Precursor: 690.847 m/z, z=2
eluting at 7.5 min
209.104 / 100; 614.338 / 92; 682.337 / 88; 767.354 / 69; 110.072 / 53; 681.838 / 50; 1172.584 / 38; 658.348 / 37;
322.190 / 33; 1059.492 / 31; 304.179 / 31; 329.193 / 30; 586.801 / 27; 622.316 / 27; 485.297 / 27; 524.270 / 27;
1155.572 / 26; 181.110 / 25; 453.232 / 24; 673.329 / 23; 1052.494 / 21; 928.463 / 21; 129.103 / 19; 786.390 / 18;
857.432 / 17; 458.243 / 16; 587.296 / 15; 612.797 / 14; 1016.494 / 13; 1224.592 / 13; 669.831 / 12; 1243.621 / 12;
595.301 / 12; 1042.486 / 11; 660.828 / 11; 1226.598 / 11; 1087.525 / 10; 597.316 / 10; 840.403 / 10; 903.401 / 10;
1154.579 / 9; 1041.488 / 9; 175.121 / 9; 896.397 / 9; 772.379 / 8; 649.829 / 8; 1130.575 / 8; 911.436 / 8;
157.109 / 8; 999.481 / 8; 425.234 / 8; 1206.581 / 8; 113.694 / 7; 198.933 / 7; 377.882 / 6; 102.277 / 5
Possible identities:
* HALMAAGDERPGR (prob. 99%)
PTMs: none
Elemental formula: C56H93N21O18S
Matched intensity: 80%
Backbone bonds with an ion: 10 of 12
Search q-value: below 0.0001
Measured neutral mass: 1379.679 Da
Marked peaks:
m/z 110.072: Imm-H
m/z 157.109: y1-H2O
m/z 175.121: y1
m/z 181.110: a2
m/z 209.104: b2
m/z 304.179: b3-H2O
m/z 322.190: b3
m/z 329.193: y3
m/z 425.234: a4
m/z 453.232: b4
m/z 485.297: y4
m/z 524.270: b5
m/z 586.801: y11++
m/z 595.301: b6
m/z 597.316: y5-NH3
m/z 614.338: y5
m/z 622.316: y12++
m/z 681.838: parent-H2O++
m/z 682.337: parent-NH3++
m/z 767.354: b8
m/z 786.390: y7
m/z 840.403: y8-NH3
m/z 857.432: y8
m/z 896.397: b9
m/z 911.436: y9-NH3
m/z 928.463: y9
m/z 1041.488: y10-H2O
m/z 1042.486: y10-NH3
m/z 1052.494: b10
m/z 1059.492: y10
m/z 1154.579: y11-H2O
m/z 1155.572: y11-NH3
m/z 1172.584: y11
m/z 1206.581: b12
m/z 1226.598: y12-NH3
m/z 1243.621: y12

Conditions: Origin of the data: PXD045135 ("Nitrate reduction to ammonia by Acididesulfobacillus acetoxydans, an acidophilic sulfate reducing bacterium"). Derived from Acididesulfobacillus acetoxydans. Experimental condition: strain: DSM 29876; material: cells; medium: anoxic basal medium with glycerol and yeast extract; time: mid-exponential phase; treatment: nitrate as electron acceptor (20 mM nitrate). The proteins had been digested by trypsin. Acquired on Orbitrap Exploris 480 with HCD.